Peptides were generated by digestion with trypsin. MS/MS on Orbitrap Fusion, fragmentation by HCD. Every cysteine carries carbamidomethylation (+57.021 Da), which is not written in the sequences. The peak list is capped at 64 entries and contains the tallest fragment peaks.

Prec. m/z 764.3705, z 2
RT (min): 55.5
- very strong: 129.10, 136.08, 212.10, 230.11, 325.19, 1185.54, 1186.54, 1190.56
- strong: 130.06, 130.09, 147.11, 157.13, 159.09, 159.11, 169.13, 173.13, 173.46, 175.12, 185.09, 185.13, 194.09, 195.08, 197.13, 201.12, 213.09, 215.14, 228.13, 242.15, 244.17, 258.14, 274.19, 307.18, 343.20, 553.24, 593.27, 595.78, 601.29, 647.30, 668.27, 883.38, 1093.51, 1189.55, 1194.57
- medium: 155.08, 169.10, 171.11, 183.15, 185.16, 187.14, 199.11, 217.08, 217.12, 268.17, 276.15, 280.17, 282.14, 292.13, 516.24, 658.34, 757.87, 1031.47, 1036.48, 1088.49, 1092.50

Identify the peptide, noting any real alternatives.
{"QTLPGPWDDIEEK": "99%"}

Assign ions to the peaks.
y1-H2O 129.10
y1-NH3 130.09
y1 147.11
immonium W 159.09
b2-H2O 212.10
b2-NH3 213.09
b2 230.11
y2-H2O 258.14
internal-LPG 268.17
y2 276.15
b3-H2O 325.19
b3 343.20
y8++ 516.24
internal-PGPWD 553.24
y10++ 593.27
internal-PGPWDD 668.27
y8 1031.47
y9 1088.49
y10 1185.54
y10 13C 1186.54